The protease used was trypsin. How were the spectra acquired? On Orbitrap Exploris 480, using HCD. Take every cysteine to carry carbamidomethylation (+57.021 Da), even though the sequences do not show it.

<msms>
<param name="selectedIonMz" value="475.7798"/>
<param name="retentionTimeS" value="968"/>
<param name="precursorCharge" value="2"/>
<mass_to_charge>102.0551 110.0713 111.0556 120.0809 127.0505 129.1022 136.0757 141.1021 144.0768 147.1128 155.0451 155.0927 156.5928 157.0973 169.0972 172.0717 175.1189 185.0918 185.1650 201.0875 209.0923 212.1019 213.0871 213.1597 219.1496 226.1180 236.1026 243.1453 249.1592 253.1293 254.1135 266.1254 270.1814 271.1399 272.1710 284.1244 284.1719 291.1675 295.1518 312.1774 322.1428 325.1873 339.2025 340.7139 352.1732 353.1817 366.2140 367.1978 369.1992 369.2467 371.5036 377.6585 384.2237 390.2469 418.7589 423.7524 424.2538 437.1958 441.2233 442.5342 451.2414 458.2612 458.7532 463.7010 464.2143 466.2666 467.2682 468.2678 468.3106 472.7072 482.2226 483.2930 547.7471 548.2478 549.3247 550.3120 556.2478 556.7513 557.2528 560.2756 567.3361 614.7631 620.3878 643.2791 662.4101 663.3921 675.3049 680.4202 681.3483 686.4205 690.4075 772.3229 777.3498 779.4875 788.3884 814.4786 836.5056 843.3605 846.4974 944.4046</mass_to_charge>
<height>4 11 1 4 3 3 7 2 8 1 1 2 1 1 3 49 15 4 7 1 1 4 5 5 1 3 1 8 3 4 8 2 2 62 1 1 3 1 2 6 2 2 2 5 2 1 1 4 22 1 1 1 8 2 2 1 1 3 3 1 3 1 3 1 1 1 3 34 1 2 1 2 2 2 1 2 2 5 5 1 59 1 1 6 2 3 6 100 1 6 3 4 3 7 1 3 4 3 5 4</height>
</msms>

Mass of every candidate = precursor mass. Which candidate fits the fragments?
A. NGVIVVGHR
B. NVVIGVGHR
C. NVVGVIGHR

A

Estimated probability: 99%
Peak identities:
110.0713	immonium H
129.1022	int(GV-CO)
144.0768	a2
155.0451	b2-NH3
157.0973	int(GV)
172.0717	b2
175.1189	y1
185.1650	int(VI-CO)
213.1597	int(VI)
243.1453	a3
253.1293	b3-H2O
254.1135	b3-NH3
270.1814	int(GVI)
271.1399	b3
284.1719	y5²⁺
295.1518	y2-NH3
312.1774	y2
340.7139	y6²⁺
352.1732	y3-NH3
366.2140	b4-H2O
367.1978	b4-NH3
369.1992	y3
369.2467	int(GVIV)
384.2237	b4
390.2469	y7²⁺
418.7589	y8²⁺
451.2414	y4-NH3
466.2666	b5-NH3
467.2682	p-NH3²⁺
468.2678	y4
483.2930	b5
550.3120	y5-NH3
567.3361	y5
663.3921	y6-NH3
680.4202	y6
779.4875	y7
836.5056	y8